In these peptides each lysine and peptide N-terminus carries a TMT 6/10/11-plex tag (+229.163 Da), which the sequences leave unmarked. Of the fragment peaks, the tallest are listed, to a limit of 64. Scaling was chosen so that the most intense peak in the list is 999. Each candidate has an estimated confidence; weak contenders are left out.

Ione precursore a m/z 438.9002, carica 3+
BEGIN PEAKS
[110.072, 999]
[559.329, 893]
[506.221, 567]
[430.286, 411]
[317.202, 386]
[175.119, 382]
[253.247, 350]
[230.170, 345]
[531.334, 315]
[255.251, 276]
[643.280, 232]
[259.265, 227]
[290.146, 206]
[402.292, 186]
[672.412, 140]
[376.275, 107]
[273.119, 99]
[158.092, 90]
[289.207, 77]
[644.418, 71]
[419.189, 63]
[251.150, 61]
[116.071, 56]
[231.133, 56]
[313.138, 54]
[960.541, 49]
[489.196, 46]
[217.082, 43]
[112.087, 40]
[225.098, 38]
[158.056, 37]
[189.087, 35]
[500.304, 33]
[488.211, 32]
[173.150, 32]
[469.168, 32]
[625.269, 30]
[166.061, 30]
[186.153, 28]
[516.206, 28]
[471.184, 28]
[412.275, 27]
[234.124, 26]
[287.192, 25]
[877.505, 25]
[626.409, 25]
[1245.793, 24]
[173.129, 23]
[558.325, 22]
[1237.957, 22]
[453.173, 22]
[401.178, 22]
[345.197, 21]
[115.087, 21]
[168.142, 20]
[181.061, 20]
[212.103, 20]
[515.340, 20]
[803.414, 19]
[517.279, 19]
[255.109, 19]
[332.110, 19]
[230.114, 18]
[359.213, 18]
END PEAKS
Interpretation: SLELHSEDR (0.99)
PTMs: only the fixed ones
Calculated mass: 1313.6778 Da
Mass error: +0.7 ppm
Explained intensity: 77%
Backbone bonds with an ion: 8 of 8
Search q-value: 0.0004
From protein: Transmembrane protein (KIW84_072066, A0A9D4VL80)
Species: Pisum sativum
Observed mass: 1313.679 Da
Stretches of unproven order: none
Peak annotations: 110.072 = Imm-H, 112.087 = Imm-R-NH3, 158.092 = y1-NH3, 175.119 = y1, 189.087 = internal SE-CO, 217.082 = internal SE, 225.098 = internal HS, 230.170 = tag ion, 251.150 = internal LH, 273.119 = y2-NH3, 289.207 = a1, 290.146 = y2, 313.138 = y5-H2O++, 317.202 = b1, 332.110 = internal SED, 401.178 = y3-H2O, 402.292 = a2, 412.275 = b2-H2O, 419.189 = y3, 430.286 = b2, 469.168 = internal HSED, 488.211 = y4-H2O, 489.196 = y4-NH3, 506.221 = y4, 531.334 = a3, 559.329 = b3, 625.269 = y5-H2O, 643.280 = y5, 644.418 = a4, 672.412 = b4

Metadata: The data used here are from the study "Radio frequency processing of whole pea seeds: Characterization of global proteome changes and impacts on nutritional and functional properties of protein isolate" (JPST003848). The material is from Lathyrus oleraceus subsp. oleraceus. Conditions of this sample: material: seed protein isolate. The proteins were cleaved with trypsin. The instrument in this experiment was Q Exactive.